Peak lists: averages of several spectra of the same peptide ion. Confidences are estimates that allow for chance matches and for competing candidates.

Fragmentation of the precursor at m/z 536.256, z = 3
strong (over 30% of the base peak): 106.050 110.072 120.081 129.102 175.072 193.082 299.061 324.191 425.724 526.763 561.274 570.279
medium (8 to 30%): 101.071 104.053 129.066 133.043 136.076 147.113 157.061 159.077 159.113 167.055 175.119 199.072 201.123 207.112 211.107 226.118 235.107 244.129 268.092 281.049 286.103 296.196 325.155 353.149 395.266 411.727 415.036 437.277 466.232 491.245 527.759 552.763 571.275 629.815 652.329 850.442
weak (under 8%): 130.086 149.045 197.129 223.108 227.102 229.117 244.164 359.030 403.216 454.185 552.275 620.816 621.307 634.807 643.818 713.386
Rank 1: KDLELGGHMASFQSS
Estimated probability: 99%
Molecular formula: C68H107N19O24S
Monoisotopic mass: 1605.7457 Da
Backbone bonds with an ion: 9 of 14
Protein: Pyruvate dehydrogenase E1 component (aceE, P0AFG8)
Protein positions: 100-114
Order not fixed by the main ion series: K1-D2, L3-G7
Identified fragments: imm(Q) (101.071), imm(M) (104.053), y1 (106.050), imm(H) (110.072), imm(F) (120.081), int. AS (159.077), y2-H2O (175.072), y2 (193.082), int. DL-CO (201.123), int. SF-CO (207.112), b2-H2O (226.118), b2-NH3 (227.102), int. DL (229.117), int. SF (235.107), b2 (244.129), b8^2 (425.724), b9^2 (491.245), b10^2 (526.763), b11^2 (570.279), b12-H2O^2 (634.807), b12^2 (643.818), b7 (713.386), b8 (850.442)

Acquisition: The sample analysed here came from Escherichia coli. The fragments were produced by HCD.